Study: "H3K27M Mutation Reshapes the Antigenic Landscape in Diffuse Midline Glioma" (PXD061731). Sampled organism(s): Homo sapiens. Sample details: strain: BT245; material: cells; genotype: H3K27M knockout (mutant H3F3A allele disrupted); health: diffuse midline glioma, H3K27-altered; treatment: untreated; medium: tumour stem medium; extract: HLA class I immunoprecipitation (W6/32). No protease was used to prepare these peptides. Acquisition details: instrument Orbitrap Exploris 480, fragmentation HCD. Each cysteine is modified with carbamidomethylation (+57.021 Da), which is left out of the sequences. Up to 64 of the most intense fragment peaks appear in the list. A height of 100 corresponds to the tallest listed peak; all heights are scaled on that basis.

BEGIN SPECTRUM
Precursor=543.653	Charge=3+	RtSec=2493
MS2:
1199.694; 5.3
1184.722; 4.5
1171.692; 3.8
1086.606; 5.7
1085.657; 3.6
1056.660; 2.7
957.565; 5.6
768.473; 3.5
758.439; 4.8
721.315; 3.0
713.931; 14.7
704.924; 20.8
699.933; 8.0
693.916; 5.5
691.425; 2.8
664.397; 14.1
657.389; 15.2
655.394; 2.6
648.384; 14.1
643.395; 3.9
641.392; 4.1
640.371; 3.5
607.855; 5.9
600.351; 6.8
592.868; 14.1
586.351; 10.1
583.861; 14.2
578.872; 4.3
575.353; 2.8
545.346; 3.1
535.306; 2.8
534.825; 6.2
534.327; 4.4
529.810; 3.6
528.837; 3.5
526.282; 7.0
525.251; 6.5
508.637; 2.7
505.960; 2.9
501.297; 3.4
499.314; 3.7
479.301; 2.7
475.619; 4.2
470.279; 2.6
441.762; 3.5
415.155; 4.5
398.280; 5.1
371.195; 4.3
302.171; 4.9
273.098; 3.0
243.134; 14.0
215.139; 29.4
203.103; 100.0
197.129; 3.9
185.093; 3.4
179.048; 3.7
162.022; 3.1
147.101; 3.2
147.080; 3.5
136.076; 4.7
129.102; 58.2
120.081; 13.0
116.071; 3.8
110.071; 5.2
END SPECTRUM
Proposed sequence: LEQLRKNFGIKVPS (99%)
Modifications: none
Formula: C74H125N21O20
Calculated mass: 1627.9410 Da
Intensity explained: 50%
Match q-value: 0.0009
Organism: Homo sapiens
Residues whose order the peaks leave open: L4-K6, F8-G9, P13-S14
Matched peaks:
* 120.08 = F immonium
* 185.09 = y2-H2O
* 197.13 = int VP
* 203.10 = y2
* 215.14 = a2
* 243.13 = b2
* 302.17 = y3
* 371.20 = b3
* 398.28 = int GIKV
* 441.76 = b7++
* 505.96 = y13+++
* 600.35 = b10++
* 655.39 = b11-H2O++
* 664.40 = b11++
* 693.92 = y12++
* 704.92 = b12-H2O++
* 713.93 = b12++
* 758.44 = y13++
* 768.47 = b6
* 1086.61 = b9
* 1171.69 = a10
* 1199.69 = b10